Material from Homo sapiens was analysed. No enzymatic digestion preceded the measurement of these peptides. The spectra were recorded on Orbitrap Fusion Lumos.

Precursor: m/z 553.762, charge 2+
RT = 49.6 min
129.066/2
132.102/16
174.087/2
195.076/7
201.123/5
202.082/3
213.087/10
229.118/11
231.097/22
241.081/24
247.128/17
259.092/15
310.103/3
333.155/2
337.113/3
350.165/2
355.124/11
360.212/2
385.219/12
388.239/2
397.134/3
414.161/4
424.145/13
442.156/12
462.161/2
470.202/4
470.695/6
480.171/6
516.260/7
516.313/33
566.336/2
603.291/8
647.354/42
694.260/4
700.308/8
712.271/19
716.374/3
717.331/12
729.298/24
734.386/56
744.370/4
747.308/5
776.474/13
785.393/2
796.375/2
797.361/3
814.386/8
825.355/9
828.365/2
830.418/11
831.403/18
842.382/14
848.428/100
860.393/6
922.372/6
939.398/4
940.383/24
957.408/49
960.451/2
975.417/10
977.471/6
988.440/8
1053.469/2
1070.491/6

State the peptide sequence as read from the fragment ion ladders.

The precursor ion (m/z 553.762, charge 2+) has a neutral mass of 1105.509 Da.

Stepping through the y ions from the C-terminus, beginning from water plus a proton (19.018):
y1 132.102: +113.084 = L/I
y2 247.128: +115.026 = D
y3 360.212: +113.084 = L/I
y4 516.313: +156.101 = R
y5 647.354: +131.041 = M
y6 734.386: +87.032 = S
y7 848.428: +114.042 = N
y8 977.471: +129.043 = E
Remaining mass between the last y ion and MH+: 129.05 = E

Take a proton (1.007) as the start and read the b series from the N-terminus:
b2 259.092: +258.085 = a gap consistent with E + E
b? 747.308: +488.216 = an unread stretch
b? 860.393: +113.085 = L/I
b? 975.417: +115.024 = D
The whole peptide (MH+ - H2O) lies 113.09 above the last b ion, matching L/I

Sequence matched: EENSMRLDL (theoretical mass 1105.507 Da). Telling L from I takes more than these masses.

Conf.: 99%
Explained peaks: y_1+ at 132.10, internal-NS-CO at 174.09, internal-NS at 202.08, y_2-H2O+ at 229.12, a_2+ at 231.10, b_2-H2O+ at 241.08, y_2+ at 247.13, b_2+ at 259.09, b_3-H2O+ at 355.12, y_3+ at 360.21, internal-RLD at 385.22, b_4-H2O+ at 442.16, internal-MRLD at 516.26, y_4+ at 516.31, y_5+ at 647.35, y_6-H2O+ at 716.37, b_6-H2O+ at 729.30, y_6+ at 734.39, b_6+ at 747.31, y_7-H2O+ at 830.42, y_7-NH3+ at 831.40, b_7-H2O+ at 842.38, y_7+ at 848.43, b_7+ at 860.39, b_8-H2O+ at 957.41, y_8-NH3+ at 960.45, b_8+ at 975.42, y_8+ at 977.47